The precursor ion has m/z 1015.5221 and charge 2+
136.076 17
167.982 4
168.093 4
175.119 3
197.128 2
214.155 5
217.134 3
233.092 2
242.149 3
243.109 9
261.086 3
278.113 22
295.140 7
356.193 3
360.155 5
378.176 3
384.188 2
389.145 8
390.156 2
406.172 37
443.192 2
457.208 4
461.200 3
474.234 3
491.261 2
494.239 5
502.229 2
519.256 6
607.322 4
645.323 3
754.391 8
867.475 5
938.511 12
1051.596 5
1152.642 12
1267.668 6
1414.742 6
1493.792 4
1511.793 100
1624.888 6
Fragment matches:
  175.119 y1 +R
  494.239 y4 +SMT
  607.322 y5 +I
  754.391 y6 +F
  867.475 y7 +L
  938.511 y8 +A
  1051.596 y9 +I
  1152.642 y10 +T
  1267.668 y11 +D
  1414.742 y12 +F
  1511.793 y13 +P
  1624.888 y14 +L
  278.113 b2 +YN
  406.172 b3 +Q
  519.256 b4 +L
  1493.792 y13-18
  261.086 b2-17
  389.145 b3-17
  502.229 b4-17
  378.176 a3
  491.261 a4
  214.155 QL-28 internal
  242.149 QL internal
  243.109 NQ internal
  356.193 NQL internal
  360.155 PFD internal
  461.200 PFDT internal
  645.323 PFDTIA internal
  136.076 immonium Y
Candidates:
#1 YNQLPFDTIALFISMTR 99%
Modified residues: none
Error: -2.3 ppm
Intensity explained: 90%
Observed mass: 2029.030 Da
Residues the ladder does not order: Y1-N2, S14-T16

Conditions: Recorded for this sample: organism: Metallosphaera javensis and Candidatus Micrarchaeota ARM-1; material: whole cells; treatment: co-culture with symbiont ARM-1. Proteins were digested with trypsin. Instrument used: Orbitrap Exploris 480. Fragmentation used: HCD.